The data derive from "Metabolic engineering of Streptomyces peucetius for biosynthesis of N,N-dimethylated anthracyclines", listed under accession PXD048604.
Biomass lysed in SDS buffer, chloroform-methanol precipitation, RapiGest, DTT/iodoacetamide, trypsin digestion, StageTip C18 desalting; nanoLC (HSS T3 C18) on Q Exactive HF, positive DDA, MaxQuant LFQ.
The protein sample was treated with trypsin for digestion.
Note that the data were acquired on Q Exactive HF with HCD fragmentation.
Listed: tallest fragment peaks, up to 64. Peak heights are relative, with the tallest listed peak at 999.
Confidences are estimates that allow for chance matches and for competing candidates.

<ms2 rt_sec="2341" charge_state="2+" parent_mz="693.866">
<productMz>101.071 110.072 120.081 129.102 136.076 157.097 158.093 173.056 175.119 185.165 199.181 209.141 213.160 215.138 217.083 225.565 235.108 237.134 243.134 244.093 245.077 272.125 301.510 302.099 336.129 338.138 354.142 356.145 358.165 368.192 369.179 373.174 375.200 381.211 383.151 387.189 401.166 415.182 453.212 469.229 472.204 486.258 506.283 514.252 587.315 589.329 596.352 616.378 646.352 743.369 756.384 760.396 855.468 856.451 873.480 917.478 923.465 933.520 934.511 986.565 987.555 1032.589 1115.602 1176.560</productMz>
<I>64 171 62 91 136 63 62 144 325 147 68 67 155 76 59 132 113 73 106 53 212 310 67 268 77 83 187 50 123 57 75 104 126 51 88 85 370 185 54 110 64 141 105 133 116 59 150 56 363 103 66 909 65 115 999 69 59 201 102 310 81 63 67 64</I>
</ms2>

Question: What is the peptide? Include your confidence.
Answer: VGDEIINGTIAER [0.99]

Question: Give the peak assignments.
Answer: 129.102 a2 | 157.097 b2 | 158.093 y1-17 | 173.056 int(GD) | 175.119 y1 | 215.138 int(TI) | 217.083 int(DE-28) | 243.134 int(EI) | 245.077 int(DE) | 272.125 b3 | 302.099 int(GDE) | 373.174 a4 | 375.200 y3 | 401.166 b4 | 415.182 int(GDEI) | 486.258 a5 | 514.252 b5 | 589.329 y5 | 646.352 y6 | 743.369 y7-17 | 760.396 y7 | 855.468 y8-18 | 856.451 y8-17 | 873.480 y8 | 986.565 y9 | 1115.602 y10

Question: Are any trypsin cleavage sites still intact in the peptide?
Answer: None.